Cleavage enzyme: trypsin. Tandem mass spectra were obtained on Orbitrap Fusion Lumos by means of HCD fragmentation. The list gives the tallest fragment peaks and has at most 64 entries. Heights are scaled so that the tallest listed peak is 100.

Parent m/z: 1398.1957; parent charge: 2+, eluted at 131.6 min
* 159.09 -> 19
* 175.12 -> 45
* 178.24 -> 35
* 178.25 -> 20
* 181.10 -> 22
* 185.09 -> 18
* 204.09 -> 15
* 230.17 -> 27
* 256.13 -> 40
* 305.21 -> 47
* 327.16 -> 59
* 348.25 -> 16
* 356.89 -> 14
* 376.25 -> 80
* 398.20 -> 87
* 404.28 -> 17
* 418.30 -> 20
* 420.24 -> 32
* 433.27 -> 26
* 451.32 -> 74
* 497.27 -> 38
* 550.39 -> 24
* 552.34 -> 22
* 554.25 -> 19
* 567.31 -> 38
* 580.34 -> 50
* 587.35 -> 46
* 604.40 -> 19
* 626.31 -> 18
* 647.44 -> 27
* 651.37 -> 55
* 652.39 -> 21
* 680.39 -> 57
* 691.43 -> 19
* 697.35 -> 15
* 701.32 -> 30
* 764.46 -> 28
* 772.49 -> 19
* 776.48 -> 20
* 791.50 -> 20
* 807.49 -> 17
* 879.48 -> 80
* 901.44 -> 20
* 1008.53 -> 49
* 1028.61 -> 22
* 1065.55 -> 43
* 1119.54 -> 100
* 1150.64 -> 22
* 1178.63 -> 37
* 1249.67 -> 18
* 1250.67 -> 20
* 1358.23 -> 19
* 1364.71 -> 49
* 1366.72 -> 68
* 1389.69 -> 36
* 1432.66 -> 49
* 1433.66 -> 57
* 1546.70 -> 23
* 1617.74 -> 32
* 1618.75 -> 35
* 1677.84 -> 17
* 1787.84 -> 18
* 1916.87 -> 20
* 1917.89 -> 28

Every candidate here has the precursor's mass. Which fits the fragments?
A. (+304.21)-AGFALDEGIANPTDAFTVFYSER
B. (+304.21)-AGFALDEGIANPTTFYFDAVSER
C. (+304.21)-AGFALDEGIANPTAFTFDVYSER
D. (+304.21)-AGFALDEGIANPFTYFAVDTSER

The answer is A, (+304.21)-AGFALDEGIANPTDAFTVFYSER.

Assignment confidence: 99%
Assignments: y1 = 175.12, intact tag = 305.21, a1 = 348.25, b1 = 376.25, b2 = 433.27, a3 = 552.34, y4 = 554.25, b3 = 580.34, b4 = 651.37, y5 = 701.32, b5 = 764.46, b6 = 879.48, y7 = 901.44, b7 = 1008.53, b8 = 1065.55, y9 = 1119.54, a9 = 1150.64, b9 = 1178.63, b10 = 1249.67, b10 M+1 = 1250.67, y12 = 1432.66, y12 M+1 = 1433.66, y13 = 1546.70, y14 = 1617.74, y14 M+1 = 1618.75, y16 = 1787.84